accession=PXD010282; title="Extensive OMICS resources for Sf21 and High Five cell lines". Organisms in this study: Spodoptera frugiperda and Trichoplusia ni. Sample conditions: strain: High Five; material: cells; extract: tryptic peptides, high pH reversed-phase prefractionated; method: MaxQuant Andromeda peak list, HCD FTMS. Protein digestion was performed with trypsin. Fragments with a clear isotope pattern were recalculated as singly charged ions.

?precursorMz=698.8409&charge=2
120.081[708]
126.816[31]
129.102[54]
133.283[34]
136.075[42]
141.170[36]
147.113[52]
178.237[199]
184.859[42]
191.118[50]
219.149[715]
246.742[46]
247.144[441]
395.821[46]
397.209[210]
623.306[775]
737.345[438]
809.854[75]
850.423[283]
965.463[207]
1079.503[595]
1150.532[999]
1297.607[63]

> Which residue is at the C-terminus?
That is lysine (K).

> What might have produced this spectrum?
VFANDLNPESYK 0.99

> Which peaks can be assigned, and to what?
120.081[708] [imm F]
126.816[31] [none]
129.102[54] [y1-H2O]
133.283[34] [none]
136.075[42] [imm Y]
141.170[36] [none]
147.113[52] [y1]
178.237[199] [none]
184.859[42] [none]
191.118[50] [none]
219.149[715] [a2]
246.742[46] [none]
247.144[441] [b2]
395.821[46] [none]
397.209[210] [y3]
623.306[775] [y5]
737.345[438] [y6]
809.854[75] [none]
850.423[283] [y7]
965.463[207] [y8]
1079.503[595] [y9]
1150.532[999] [y10]
1297.607[63] [y11]

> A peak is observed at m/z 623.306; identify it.
m/z 623.306 corresponds to y5, i.e. the last 5 residues (PESYK), charge 1+.